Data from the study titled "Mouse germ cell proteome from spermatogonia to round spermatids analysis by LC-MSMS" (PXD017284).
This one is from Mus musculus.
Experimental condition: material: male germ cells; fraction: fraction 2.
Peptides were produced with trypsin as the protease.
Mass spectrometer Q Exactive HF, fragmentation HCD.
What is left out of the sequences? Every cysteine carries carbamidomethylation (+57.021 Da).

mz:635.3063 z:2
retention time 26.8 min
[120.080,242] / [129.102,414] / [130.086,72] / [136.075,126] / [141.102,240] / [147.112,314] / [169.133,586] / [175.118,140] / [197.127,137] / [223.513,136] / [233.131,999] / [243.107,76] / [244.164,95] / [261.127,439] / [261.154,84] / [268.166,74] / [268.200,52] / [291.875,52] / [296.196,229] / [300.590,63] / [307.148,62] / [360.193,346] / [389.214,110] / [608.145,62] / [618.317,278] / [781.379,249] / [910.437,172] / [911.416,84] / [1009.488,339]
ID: M[+15.9949]LVEYTQNQK - almost certain, 99%
PTMs: oxidation on M1
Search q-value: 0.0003
Protein match: Regulation of nuclear pre-mRNA domain-containing protein 1B (Rprd1b, Q9CSU0)
Protein positions: 257-266
Species: Mus musculus
Residues whose order the peaks leave open: M1-L2, T6-Q7, N8-Q9
Labelled peaks:
y1-H2O: 129.102
y1-NH3: 130.086
Y immonium: 136.075
y1: 147.112
b2-CH4SO: 197.127
a2: 233.131
QN internal: 243.107
b2: 261.127
b3-CH4SO: 296.196
b3: 360.193
y3: 389.214
y5: 618.317
y6: 781.379
y8: 1009.488